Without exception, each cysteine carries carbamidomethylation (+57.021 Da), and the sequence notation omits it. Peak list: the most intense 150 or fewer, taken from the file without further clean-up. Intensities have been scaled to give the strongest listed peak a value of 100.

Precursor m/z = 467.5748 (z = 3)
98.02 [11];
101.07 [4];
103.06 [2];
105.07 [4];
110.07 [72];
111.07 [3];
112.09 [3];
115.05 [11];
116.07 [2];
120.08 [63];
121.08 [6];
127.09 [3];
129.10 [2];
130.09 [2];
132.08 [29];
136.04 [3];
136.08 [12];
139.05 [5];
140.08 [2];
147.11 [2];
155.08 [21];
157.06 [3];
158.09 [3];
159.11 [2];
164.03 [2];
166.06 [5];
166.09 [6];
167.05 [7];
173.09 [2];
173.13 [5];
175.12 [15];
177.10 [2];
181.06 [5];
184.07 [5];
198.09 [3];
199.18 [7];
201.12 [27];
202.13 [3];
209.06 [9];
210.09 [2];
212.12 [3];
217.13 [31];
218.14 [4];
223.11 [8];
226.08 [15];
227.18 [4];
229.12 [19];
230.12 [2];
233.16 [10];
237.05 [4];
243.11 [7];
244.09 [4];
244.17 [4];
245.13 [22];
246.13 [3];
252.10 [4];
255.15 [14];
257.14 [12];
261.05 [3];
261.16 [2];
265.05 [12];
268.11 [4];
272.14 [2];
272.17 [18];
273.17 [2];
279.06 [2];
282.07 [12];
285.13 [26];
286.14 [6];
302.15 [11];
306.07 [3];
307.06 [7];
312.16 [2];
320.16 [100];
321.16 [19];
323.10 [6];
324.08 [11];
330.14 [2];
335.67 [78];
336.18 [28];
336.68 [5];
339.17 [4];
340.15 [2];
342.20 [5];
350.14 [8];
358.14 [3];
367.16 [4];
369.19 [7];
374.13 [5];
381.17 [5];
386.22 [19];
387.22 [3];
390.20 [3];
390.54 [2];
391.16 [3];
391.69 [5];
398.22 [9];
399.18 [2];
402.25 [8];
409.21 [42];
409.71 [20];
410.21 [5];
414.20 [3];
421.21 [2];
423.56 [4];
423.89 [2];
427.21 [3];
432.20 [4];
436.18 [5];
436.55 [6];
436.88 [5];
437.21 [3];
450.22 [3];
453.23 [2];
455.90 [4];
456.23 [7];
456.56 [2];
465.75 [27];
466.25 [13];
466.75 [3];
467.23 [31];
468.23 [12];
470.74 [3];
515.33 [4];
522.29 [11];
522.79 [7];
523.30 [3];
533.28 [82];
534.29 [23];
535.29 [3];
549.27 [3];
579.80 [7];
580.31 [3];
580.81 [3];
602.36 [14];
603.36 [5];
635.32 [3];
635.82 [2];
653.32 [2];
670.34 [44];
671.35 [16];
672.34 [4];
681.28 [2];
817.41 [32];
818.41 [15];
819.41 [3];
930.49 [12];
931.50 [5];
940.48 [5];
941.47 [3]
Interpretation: NQDILFHFNPR, probability 99%
Modifications: none | Elemental formula: C64H93N19O17 | Precursor mass error: +2.1 ppm | Share of listed intensity explained: 59% | Bond coverage: 9 of 10 | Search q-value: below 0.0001
Assignments: y1 at 175.12, y2 at 272.17, y3 at 386.22, y4 at 533.28, y5 at 670.34, y5(2+) at 335.67, y6 at 817.41, y6(2+) at 409.21, y7 at 930.49, y7(2+) at 465.75, y8(2+) at 522.29, y9(2+) at 579.80, b2 at 243.11, b3 at 358.14, y1-17 at 158.09, y2-17 at 255.15, y3-17 at 369.19, y5-17 at 653.32, y10-17(2+) at 635.32, b2-17 at 226.08, a3 at 330.14, IL-28 internal at 199.18, DI-28 internal at 201.12, IL internal at 227.18, DI internal at 229.12, LF-28 internal at 233.16, QD internal at 244.09, FH-28 internal at 257.14, LF internal at 261.16, FH internal at 285.13, DIL internal at 342.20, LFH internal at 398.22, HFN internal at 399.18, FHF internal at 432.20, Q immonium at 101.07, H immonium at 110.07, R-17 immonium at 112.09, F immonium at 120.08, H immonium M+1 at 111.07, F immonium M+1 at 121.08, DI-28 internal M+1 at 202.13, DI internal M+1 at 230.12, y2 M+1 at 273.17, FH internal M+1 at 286.14, y5(2+) M+1 at 336.18, y5(2+) M+2 at 336.68, y3 M+1 at 387.22, y6(2+) M+1 at 409.71, y6(2+) M+2 at 410.21, y7(2+) M+1 at 466.25, y7(2+) M+2 at 466.75, y8(2+) M+1 at 522.79, y8(2+) M+2 at 523.30, y4 M+1 at 534.29, y4 M+2 at 535.29, y9(2+) M+1 at 580.31, y9(2+) M+2 at 580.81, y10-17(2+) M+1 at 635.82, y5 M+1 at 671.35, y5 M+2 at 672.34, y6 M+1 at 818.41, y6 M+2 at 819.41, y7 M+1 at 931.50

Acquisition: The proteins had been digested by trypsin. Fragmentation used: HCD.